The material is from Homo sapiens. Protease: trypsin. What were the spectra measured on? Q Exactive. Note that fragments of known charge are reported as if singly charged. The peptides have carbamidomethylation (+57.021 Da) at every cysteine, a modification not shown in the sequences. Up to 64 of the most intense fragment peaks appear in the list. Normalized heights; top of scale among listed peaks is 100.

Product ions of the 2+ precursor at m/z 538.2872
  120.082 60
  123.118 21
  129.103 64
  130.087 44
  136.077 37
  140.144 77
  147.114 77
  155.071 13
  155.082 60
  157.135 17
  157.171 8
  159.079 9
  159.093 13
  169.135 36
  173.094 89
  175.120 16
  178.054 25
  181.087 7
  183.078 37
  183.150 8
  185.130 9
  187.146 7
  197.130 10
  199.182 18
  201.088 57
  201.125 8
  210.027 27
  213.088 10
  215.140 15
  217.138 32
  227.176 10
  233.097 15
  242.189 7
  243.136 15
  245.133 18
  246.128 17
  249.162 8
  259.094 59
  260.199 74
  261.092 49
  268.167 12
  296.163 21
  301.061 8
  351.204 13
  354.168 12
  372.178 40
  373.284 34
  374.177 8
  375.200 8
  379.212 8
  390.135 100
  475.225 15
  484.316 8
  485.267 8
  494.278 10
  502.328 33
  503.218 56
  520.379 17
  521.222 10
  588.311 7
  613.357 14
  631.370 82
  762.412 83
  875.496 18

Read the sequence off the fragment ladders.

Precursor (2+) at m/z 538.2872: neutral mass 1074.560 Da.

y ladder as read from the C-terminus, with water plus a proton (19.018) as the base:
y1 147.114: +128.096 = K
y2 260.199: +113.085 = L/I
y3 373.284: +113.085 = L/I
y4 502.328: +129.044 = E
y5 631.370: +129.042 = E
y6 762.412: +131.042 = M
y7 875.496: +113.084 = L/I
Gap between the last y ion and the whole peptide (MH+): 200.07 = possibly A + E (order not shown)

Together the steps give <gap 200.07>LMEELLK, with each open stretch written as its mass. Leu and Ile weigh the same, so both are written L.

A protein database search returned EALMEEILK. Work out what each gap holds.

The gap of 200.07 is EA, calculated 200.080.
Calculated mass 1074.563 Da; observed 1074.560 Da.

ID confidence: 99%
What each peak is:
m/z 129.103: y1-H2O+
m/z 130.087: y1-NH3+
m/z 147.114: y1+
m/z 173.094: a2+
m/z 183.078: b2-H2O+
m/z 201.088: b2+
m/z 242.189: y2-H2O+
m/z 260.199: y2+
m/z 296.163: b3-H2O+
m/z 354.168: int. EEI-H2O
m/z 372.178: int. EEI
m/z 373.284: y3+
m/z 374.177: int. LME
m/z 390.135: int. MEE
m/z 484.316: y4-H2O+
m/z 485.267: int. EEIL
m/z 502.328: y4+
m/z 503.218: int. LMEE
m/z 613.357: y5-H2O+
m/z 631.370: y5+
m/z 762.412: y6+
m/z 875.496: y7+